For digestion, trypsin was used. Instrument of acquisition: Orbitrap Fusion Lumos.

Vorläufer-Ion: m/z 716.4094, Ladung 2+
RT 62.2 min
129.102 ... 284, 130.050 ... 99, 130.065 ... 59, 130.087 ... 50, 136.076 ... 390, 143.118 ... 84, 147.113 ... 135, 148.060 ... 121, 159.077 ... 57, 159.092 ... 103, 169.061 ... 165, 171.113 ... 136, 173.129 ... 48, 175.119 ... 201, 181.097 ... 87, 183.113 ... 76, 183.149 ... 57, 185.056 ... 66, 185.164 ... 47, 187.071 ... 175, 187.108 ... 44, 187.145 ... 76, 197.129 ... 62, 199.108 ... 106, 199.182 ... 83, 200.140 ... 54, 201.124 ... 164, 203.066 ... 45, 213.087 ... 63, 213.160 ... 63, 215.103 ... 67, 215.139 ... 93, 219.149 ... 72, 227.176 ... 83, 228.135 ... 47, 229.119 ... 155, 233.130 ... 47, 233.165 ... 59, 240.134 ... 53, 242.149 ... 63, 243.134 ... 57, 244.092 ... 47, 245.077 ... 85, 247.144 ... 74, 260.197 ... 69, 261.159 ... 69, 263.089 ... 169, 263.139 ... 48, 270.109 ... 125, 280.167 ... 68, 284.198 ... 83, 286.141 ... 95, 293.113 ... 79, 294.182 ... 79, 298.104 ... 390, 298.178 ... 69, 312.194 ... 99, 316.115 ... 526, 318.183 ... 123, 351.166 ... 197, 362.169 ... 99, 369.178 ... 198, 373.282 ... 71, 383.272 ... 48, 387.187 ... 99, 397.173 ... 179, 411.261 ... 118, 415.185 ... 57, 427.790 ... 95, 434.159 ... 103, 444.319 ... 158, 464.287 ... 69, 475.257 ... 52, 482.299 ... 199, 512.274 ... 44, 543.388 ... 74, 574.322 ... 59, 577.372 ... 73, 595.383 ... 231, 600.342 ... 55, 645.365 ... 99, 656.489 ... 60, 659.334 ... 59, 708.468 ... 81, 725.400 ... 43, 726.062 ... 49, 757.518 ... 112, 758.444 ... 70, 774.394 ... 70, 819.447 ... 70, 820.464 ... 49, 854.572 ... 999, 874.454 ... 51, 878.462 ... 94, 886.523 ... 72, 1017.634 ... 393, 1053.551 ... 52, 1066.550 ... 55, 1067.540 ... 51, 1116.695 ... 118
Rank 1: no confident match